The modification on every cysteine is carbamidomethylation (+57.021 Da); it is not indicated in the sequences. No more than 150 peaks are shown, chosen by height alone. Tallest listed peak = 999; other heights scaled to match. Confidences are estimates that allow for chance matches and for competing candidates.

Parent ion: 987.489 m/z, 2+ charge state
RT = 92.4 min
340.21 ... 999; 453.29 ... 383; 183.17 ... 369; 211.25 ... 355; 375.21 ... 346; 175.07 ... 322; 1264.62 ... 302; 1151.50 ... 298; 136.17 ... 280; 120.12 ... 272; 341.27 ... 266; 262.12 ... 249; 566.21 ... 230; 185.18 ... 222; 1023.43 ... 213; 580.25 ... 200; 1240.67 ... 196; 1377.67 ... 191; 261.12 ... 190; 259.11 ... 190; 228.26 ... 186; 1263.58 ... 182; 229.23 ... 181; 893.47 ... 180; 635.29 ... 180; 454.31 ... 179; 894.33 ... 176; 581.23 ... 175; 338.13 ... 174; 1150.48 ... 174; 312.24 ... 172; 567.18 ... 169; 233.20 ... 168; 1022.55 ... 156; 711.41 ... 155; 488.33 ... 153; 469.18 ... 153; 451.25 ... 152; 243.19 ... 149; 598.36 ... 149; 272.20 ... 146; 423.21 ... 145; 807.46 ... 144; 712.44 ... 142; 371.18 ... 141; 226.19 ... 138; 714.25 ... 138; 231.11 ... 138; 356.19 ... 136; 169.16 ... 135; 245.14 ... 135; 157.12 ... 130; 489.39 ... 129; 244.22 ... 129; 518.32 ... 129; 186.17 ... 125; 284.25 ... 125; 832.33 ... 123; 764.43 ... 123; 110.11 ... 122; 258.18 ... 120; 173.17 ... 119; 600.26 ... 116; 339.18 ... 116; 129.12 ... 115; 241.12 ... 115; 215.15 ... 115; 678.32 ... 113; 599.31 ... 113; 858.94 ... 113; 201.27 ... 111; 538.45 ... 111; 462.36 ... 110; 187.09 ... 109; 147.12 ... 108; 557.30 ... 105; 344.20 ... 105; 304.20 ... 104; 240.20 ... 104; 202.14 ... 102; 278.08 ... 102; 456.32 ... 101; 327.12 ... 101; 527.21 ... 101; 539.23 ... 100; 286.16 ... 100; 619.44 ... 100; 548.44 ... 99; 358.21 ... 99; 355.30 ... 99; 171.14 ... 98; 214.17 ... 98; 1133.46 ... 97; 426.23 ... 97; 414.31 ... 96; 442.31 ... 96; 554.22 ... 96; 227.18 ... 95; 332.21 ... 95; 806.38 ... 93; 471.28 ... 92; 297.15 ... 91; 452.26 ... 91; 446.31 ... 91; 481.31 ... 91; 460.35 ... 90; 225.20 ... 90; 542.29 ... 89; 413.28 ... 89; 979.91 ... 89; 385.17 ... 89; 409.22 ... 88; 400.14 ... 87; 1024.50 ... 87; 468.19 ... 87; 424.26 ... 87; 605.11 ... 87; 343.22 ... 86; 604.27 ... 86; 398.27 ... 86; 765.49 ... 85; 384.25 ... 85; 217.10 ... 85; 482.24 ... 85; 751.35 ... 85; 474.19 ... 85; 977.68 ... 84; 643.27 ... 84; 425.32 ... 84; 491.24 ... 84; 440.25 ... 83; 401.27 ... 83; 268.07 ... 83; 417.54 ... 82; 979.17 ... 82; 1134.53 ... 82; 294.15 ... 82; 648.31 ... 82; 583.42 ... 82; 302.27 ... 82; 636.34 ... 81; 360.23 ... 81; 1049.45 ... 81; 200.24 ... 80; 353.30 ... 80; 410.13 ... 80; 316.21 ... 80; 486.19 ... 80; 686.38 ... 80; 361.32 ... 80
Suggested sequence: EEPLEILQEEEFIAER, very strong, 99%
Modifications: none; Theoretical neutral mass: 1972.9630 Da; Share of listed intensity explained: 21%; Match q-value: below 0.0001; Neutral mass: 1972.963 Da; Residues whose order the peaks leave open: E5-I6
Peak labels:
- Imm-F, 120.12
- y1-H2O, 157.12
- y1, 175.07
- a2, 231.11
- b2-H2O, 241.12
- b2, 259.11
- y2-H2O, 286.16
- y2, 304.20
- b3-H2O, 338.13
- b3, 356.19
- y3, 375.21
- b4-H2O, 451.25
- b4, 469.18
- y4-NH3, 471.28
- y4, 488.33
- b5-H2O, 580.25
- y5, 635.29
- y5 isotope, 636.34
- b6, 711.41
- y6, 764.43
- b7-H2O, 806.38
- y7, 893.47
- y8, 1022.55
- y9-NH3, 1133.46
- y9-NH3 isotope, 1134.53
- y9, 1150.48
- y10, 1263.58

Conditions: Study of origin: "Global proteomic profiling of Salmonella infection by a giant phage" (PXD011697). Conditions of this sample: organism: Salmonella enterica serovar Typhimurium; material: cells; medium: M9CA medium with glucose. Cleaved with trypsin. Tandem mass spectra were obtained on Orbitrap Fusion Lumos. Fragment tolerance: 0.5 m/z.